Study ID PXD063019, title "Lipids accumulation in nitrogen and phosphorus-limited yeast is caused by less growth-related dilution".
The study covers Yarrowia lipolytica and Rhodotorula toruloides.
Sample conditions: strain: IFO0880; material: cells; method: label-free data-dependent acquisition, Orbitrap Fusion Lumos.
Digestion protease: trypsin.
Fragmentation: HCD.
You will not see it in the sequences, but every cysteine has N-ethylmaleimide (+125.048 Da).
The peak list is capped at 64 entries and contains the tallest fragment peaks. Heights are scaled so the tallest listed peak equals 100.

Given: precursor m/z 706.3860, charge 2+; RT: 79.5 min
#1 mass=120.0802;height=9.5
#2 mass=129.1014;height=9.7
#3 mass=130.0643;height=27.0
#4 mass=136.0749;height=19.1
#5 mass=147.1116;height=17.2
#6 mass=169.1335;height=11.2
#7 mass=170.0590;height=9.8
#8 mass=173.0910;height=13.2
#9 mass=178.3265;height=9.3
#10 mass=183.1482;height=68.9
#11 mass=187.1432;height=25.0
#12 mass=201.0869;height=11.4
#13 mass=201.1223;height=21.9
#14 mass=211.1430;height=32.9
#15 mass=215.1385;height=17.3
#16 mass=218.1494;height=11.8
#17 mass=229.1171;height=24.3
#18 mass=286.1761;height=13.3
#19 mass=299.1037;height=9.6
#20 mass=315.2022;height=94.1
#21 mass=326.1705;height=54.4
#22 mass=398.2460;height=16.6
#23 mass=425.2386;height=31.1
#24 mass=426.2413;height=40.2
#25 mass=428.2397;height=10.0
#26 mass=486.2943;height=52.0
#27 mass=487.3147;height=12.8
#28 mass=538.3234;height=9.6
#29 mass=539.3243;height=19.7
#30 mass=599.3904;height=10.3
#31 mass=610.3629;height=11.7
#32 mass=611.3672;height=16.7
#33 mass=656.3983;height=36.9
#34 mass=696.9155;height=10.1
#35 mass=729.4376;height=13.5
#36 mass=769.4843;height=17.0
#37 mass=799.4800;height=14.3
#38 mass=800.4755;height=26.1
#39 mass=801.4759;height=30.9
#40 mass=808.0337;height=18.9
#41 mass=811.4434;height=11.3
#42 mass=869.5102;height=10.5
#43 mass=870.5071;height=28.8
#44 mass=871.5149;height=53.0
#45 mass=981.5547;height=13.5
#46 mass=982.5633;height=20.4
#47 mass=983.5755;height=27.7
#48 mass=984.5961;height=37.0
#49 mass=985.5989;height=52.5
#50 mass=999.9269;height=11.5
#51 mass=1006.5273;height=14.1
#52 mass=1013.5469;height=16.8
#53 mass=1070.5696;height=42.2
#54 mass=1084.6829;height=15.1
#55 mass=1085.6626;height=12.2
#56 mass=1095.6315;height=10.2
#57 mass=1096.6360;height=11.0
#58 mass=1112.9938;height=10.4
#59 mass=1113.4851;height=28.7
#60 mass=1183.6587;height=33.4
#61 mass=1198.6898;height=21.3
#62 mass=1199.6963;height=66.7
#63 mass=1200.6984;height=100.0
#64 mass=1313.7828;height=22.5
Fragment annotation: 129.1014 y1-H2O, 147.1116 y1, 201.1223 a2, 229.1171 b2, 486.2943 y4, 656.3983 y6, 769.4843 y7, 1013.5469 y9, 1070.5696 y10, 1183.6587 y11
First choice: EVLGDELGLPELK
Probability correct: 99%
Next best: none
Chemical formula: C63H106N14O22
Calculated mass: 1410.7606 Da
Bond coverage: 7 of 12
Order not shown by the fragments: E1-V2, D5-E6, G8-L9, P10-L12